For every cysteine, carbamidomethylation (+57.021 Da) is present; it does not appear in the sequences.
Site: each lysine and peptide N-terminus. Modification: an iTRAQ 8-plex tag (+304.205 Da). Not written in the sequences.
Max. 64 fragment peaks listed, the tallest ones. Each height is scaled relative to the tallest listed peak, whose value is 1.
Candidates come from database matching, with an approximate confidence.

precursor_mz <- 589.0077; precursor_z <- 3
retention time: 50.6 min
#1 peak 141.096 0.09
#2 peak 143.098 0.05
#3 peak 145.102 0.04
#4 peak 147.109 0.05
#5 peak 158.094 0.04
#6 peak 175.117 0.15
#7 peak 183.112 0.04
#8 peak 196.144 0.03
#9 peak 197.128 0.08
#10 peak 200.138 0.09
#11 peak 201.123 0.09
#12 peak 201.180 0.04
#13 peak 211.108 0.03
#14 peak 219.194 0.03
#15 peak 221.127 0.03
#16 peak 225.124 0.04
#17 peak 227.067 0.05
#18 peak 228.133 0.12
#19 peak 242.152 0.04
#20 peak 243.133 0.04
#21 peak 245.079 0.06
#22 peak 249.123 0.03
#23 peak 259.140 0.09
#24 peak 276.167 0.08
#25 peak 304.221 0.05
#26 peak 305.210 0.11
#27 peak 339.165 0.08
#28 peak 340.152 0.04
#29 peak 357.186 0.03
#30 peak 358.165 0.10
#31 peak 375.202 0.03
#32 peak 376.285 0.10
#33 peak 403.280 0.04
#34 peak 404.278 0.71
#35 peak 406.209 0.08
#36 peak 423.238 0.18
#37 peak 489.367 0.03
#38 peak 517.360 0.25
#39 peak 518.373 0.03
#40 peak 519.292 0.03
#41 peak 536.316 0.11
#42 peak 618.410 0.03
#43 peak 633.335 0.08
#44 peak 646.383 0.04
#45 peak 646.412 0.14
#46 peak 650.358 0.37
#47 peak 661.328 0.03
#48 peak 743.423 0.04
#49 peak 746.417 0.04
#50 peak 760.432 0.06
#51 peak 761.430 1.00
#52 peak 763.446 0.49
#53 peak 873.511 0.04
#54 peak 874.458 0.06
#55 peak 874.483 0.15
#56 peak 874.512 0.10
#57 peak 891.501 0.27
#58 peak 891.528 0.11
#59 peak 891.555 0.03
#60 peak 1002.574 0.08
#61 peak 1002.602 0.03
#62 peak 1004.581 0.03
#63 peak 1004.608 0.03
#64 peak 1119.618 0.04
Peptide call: VLEDIQLNLFTR - 99%
Formula: C73[13C]7H133N20[15N]O23
Mass error: -4.3 ppm
Matched intensity: 77%
Backbone bonds with an ion: 11 of 11
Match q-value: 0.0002
Protein: Bifunctional glutamate/proline--tRNA ligase (Eprs1, Q8CGC7)
Residues: 1404-1415
Protein's organism: Mus musculus
Residues whose order the peaks leave open: none
Peak identities:
- y1-NH3, 158.094
- y1, 175.117
- internal-LN-CO, 200.138
- internal-FT-CO, 221.127
- internal-LE-H2O, 225.124
- internal-LN, 228.133
- internal-LE, 243.133
- internal-FT, 249.123
- y2-NH3, 259.140
- y2, 276.167
- tag ion, 305.210
- internal-NLF, 375.202
- a1, 376.285
- b1, 404.278
- y3-NH3, 406.209
- y3, 423.238
- a2, 489.367
- b2, 517.360
- y4-NH3, 519.292
- y4, 536.316
- a3, 618.410
- y5-NH3, 633.335
- b3, 646.412
- y5, 650.358
- b4-H2O, 743.423
- y6-NH3, 746.417
- b4, 761.430
- y6, 763.446
- y7-NH3, 874.483
- b5, 874.512
- y7, 891.501
- b6, 1002.574
- y8, 1004.581
- y9, 1119.618

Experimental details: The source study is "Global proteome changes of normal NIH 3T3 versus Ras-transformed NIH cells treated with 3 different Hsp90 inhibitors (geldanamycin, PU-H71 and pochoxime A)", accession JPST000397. Organism of origin: Mus musculus. The digest was prepared with trypsin. MS instrument: TripleTOF 5600.